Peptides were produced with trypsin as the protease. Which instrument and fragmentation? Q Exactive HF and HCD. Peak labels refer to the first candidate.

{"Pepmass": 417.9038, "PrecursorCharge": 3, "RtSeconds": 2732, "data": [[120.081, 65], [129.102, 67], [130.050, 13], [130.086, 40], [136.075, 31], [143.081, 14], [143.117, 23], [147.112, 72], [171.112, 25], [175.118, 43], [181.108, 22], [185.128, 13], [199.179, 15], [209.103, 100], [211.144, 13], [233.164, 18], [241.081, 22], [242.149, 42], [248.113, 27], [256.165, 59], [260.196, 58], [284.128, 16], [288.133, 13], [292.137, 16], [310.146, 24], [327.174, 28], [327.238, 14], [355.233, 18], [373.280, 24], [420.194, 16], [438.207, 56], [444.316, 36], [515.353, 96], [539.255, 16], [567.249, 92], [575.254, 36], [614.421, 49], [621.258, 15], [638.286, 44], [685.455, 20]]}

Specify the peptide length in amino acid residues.
Number of residues: 12.

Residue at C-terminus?
The residue is lysine (K).

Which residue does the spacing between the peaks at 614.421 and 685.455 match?
A residue mass of 71.037, that of alanine (A), matches the observed gap of 71.034.

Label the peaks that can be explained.
y1-H2O+ (129.102), y1-NH3+ (130.086), internal AA (143.081), internal AV-CO (143.117), y1+ (147.112), internal AV (171.112), a2+ (181.108), internal AL (185.128), b2+ (209.103), internal AVA (242.149), internal AAL (256.165), y2+ (260.196), b5++ (284.128), b3-H2O+ (292.137), b3+ (310.146), internal VAAL (355.233), y3+ (373.280), b4-H2O+ (420.194), b4+ (438.207), y4+ (444.316), y5+ (515.353), a5+ (539.255), b5+ (567.249), y6+ (614.421), b6-NH3+ (621.258), b6+ (638.286), y7+ (685.455)

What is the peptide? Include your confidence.
HATQEAVAALLK (99%)

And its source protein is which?
Multiple PDZ domain protein (Mpdz, Q8VBX6), residues 1767 to 1778.

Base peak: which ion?
At m/z 209.103 the ion is b2+, which denotes the first 2 residues (HA), charge 1+.